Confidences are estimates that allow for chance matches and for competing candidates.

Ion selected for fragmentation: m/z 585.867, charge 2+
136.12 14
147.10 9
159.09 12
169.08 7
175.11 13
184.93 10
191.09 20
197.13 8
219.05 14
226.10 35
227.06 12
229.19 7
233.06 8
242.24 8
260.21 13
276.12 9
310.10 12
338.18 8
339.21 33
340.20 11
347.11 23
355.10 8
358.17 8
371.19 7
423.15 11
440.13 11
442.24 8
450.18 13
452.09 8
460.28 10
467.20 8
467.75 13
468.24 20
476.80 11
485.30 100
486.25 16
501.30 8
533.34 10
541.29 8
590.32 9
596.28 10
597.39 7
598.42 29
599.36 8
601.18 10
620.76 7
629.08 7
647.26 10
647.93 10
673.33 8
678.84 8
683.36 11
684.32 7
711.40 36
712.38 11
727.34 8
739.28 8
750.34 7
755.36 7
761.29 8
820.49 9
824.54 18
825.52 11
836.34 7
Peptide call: AFQILLPQIK
Confidence in the match: 99%
Matched intensity: 46%
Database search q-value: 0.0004
Source protein: dITP/XTP pyrophosphatase (Tery_1005, Q117E1)
Species: Trichodesmium erythraeum
Precursor neutral mass: 1169.719 Da
Residues whose order the peaks leave open: A1-F2, P7-Q8
Fragment ions: 147.10 y(1) +K | 260.21 y(2) +I | 485.30 y(4) +PQ | 598.42 y(5) +L | 711.40 y(6) +L | 824.54 y(7) +I | 476.80 y(8)++ +Q | 219.05 b(2) +AF | 347.11 b(3) +Q | 460.28 b(4) +I | 242.24 y(2)-H2O | 371.19 y(3)-NH3 | 467.20 y(4)-H2O | 468.24 y(4)-NH3 | 442.24 b(4)-H2O | 191.09 a(2) | 755.36 a(7) | 486.25 y(4) iso1 | 599.36 y(5) iso1 | 712.38 y(6) iso1 | 825.52 y(7) iso1

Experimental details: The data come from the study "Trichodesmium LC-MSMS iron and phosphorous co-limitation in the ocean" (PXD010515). The sample under study is from Trichodesmium erythraeum IMS101. The sample: strain: IMS101. Proteolytic enzyme: trypsin. Spectra from Orbitrap Fusion. The fragment scans are low resolution (about ±0.5 m/z).